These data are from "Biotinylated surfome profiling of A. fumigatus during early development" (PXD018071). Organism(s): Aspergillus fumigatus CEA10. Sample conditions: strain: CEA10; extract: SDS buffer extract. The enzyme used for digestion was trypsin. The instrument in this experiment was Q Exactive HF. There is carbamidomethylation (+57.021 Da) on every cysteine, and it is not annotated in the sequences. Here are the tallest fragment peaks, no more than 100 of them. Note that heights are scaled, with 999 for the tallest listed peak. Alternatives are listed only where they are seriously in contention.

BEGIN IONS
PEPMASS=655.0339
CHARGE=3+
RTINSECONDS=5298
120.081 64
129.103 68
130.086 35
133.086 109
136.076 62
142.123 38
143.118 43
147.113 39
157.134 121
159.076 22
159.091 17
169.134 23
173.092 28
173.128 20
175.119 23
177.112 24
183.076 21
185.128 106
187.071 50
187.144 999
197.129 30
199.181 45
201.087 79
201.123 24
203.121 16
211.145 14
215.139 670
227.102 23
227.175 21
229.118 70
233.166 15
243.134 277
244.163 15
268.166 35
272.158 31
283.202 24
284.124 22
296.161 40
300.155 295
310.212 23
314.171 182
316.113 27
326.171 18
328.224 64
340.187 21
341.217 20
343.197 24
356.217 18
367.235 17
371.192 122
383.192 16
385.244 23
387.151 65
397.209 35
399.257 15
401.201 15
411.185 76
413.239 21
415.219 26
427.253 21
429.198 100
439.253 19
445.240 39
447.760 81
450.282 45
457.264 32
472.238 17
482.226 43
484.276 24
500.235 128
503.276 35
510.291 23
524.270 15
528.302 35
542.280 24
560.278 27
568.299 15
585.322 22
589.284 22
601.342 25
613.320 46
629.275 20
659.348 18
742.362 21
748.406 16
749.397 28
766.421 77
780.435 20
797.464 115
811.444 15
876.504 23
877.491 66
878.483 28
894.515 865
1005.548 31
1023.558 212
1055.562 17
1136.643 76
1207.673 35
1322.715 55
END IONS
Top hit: TLIEAIDAIEPPVRPSNK
Estimated confidence: 0.50
Not ruled out: TLLEAIDAIEPPVRPSNK (0.50)
I/L variants: identical fragment masses.
Neutral mass: 1962.080 Da
Peaks accounted for for the leading candidate: y1-H2O (129.103), y1-NH3 (130.086), y1 (147.113), internal-AI-CO (157.134), internal-DA-CO (159.076), internal-EA-CO (173.092), internal-EA-H2O (183.076), internal-AI (185.128), internal-DA (187.071), a2 (187.144), b2-H2O (197.129), internal-LI-CO (199.181), internal-EA (201.087), internal-ID-CO (201.123), b2 (215.139), internal-EP (227.102), internal-LI (227.175), internal-ID (229.118), internal-IE (243.134), internal-IEA-H2O (296.161), internal-AID (300.155), b3-H2O (310.212), internal-IEA (314.171), b3 (328.224), internal-IEP (340.187), internal-LIE (356.217), internal-AIDA (371.192), internal-IDAI (413.239), internal-LIEA (427.253), internal-EAID (429.198), b4-H2O (439.253), y4 (445.240), y8++ (447.760), internal-PPVR (450.282), b4 (457.264), y9-H2O++ (503.276), b5-H2O (510.291), b5 (528.302), y5 (601.342), y7-NH3 (780.435), y7 (797.464), y8-H2O (876.504), y8-NH3 (877.491), y8 (894.515), y9-H2O (1005.548), y9 (1023.558), y10 (1136.643), y11 (1207.673), y12 (1322.715)